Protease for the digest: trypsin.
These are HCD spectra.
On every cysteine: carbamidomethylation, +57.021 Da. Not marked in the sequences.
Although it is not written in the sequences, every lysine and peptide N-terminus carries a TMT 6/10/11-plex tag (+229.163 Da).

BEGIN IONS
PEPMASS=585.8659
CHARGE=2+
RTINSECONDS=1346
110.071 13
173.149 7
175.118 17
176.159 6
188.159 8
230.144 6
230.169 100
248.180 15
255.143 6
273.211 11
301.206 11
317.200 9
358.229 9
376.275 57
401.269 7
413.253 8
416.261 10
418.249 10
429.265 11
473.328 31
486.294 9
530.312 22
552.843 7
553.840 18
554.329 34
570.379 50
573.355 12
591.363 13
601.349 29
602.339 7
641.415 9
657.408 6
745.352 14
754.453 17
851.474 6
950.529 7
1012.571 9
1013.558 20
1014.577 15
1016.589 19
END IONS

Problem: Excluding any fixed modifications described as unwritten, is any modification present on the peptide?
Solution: No modification to report.

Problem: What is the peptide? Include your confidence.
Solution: AGATAPPK, probability 0.99

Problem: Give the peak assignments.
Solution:
* 230.169 = intact tag
* 273.211 = a1
* 301.206 = b1
* 358.229 = b2
* 376.275 = y1
* 401.269 = a3
* 429.265 = b3
* 473.328 = y2
* 530.312 = b4
* 570.379 = y3
* 573.355 = a5
* 601.349 = b5
* 641.415 = y4

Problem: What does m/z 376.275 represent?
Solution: For m/z 376.275, the assignment is y1: the last residue (K), charge 1+.

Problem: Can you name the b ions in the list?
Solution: b1, b2, b3, b4 and b5.